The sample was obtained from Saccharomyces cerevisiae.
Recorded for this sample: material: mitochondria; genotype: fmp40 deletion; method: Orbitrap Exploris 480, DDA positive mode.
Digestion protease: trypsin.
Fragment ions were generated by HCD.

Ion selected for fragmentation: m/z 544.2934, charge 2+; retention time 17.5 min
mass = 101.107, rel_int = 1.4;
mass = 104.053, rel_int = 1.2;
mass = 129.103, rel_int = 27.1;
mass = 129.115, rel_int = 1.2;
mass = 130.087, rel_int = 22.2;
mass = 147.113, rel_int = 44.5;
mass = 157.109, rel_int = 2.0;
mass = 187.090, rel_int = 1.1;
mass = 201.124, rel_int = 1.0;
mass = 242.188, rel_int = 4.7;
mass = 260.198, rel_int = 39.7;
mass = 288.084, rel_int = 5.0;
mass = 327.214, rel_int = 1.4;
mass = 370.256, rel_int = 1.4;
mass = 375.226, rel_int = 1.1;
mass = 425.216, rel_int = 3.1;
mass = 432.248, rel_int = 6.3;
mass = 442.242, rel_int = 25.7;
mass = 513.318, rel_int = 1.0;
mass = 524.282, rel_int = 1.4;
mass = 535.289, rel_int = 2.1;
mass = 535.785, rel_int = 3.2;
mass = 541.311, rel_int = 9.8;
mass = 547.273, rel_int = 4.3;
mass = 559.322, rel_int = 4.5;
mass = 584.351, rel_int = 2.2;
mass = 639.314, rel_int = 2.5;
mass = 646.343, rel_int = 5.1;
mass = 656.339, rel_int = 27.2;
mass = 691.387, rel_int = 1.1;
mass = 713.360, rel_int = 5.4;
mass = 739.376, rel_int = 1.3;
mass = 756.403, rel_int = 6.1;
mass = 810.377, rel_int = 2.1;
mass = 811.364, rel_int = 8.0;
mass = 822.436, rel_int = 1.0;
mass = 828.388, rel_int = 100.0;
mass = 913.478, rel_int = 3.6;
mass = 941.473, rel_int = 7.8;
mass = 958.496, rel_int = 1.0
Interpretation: RGIDVN(+0.98)GDIK
Match confidence: 99%
Elemental formula: C45H78N14O17; Calculated mass: 1086.5669 Da; Mass error: +4.9 ppm; Explained intensity: 94%; Observed mass: 1086.572 Da; Stretches of unproven order: R1-I3
Peak assignments:
101.107 → immonium K
129.103 → y1-H2O+
129.115 → a1+
130.087 → y1-NH3+
147.113 → y1+
242.188 → y2-H2O+
260.198 → y2+
288.084 → int N(+0.98)GD
327.214 → b3+
375.226 → y3+
425.216 → b4-NH3+
432.248 → y4+
442.242 → b4+
513.318 → a5+
524.282 → b5-NH3+
535.289 → prec-H2O++
535.785 → prec-NH3++
541.311 → b5+
547.273 → y5+
639.314 → b6-NH3+
646.343 → y6+
656.339 → b6+
713.360 → b7+
810.377 → b8-H2O+
811.364 → b8-NH3+
828.388 → b8+
913.478 → a9+
941.473 → b9+